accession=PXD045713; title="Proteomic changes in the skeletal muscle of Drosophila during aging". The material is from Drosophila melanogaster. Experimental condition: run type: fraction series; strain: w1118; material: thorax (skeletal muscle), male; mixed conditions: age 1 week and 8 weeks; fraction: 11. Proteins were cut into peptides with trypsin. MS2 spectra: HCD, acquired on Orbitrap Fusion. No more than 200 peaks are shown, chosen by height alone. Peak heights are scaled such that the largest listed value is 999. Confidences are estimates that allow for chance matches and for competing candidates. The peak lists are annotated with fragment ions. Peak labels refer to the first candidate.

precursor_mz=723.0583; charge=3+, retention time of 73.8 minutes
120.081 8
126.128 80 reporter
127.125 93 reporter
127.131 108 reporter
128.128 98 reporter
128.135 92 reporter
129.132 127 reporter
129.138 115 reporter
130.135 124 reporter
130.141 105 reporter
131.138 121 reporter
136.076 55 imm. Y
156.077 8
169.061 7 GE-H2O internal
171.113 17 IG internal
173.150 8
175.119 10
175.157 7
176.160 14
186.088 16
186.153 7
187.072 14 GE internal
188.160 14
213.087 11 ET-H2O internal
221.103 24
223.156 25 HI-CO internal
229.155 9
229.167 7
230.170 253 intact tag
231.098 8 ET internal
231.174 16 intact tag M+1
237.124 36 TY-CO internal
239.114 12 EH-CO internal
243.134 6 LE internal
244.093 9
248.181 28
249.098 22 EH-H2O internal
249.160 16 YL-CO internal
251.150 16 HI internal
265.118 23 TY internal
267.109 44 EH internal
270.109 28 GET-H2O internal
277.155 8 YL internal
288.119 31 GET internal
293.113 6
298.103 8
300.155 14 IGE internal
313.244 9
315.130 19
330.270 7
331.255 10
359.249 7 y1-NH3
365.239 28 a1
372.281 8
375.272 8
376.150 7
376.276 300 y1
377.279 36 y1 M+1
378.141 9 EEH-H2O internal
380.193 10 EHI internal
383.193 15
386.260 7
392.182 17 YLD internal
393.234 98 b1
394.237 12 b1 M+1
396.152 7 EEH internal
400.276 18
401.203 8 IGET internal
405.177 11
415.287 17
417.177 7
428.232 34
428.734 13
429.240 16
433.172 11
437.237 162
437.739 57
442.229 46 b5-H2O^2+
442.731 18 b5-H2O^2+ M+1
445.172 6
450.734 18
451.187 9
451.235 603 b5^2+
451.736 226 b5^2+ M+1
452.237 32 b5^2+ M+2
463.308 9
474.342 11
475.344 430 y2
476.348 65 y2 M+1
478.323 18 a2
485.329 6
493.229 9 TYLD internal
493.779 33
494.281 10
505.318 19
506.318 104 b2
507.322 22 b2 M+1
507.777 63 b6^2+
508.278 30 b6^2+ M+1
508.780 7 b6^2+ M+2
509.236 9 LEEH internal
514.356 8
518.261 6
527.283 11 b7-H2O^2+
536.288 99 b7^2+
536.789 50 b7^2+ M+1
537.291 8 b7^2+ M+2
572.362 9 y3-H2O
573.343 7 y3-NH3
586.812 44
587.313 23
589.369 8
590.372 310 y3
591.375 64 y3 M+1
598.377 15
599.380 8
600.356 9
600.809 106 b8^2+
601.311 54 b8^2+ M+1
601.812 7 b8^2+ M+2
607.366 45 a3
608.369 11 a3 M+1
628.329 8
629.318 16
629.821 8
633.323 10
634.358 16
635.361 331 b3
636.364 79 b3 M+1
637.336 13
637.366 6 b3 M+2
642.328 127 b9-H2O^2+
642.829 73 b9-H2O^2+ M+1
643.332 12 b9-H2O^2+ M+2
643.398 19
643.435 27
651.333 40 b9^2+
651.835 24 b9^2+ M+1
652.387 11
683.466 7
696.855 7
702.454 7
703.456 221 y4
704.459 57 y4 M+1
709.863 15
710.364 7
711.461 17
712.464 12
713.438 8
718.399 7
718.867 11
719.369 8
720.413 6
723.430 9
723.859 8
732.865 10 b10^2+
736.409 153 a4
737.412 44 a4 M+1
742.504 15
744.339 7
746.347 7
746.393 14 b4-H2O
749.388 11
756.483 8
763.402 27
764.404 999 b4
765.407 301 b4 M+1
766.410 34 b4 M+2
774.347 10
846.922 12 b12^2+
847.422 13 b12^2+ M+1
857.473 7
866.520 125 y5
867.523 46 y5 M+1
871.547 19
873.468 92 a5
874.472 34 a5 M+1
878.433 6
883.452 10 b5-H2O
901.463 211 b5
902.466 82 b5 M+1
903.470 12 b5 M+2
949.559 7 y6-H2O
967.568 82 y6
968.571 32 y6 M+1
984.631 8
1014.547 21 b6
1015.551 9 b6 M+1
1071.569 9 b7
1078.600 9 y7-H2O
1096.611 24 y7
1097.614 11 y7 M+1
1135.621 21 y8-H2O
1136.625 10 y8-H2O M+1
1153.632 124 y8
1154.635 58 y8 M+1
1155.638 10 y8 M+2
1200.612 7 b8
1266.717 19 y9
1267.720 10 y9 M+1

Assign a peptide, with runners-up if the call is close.
1. [TMT6plex]-YLEEHIGETYLDVK[TMT6plex]: 99%
Likely interfering peptide: [TMT6plex]-GIPTIYEGNLEDEEK[TMT6plex] (3+), giving b2 400.276, y2 505.318, b4 598.377, y3 634.358, b5 711.461, y4 749.388, y5 878.433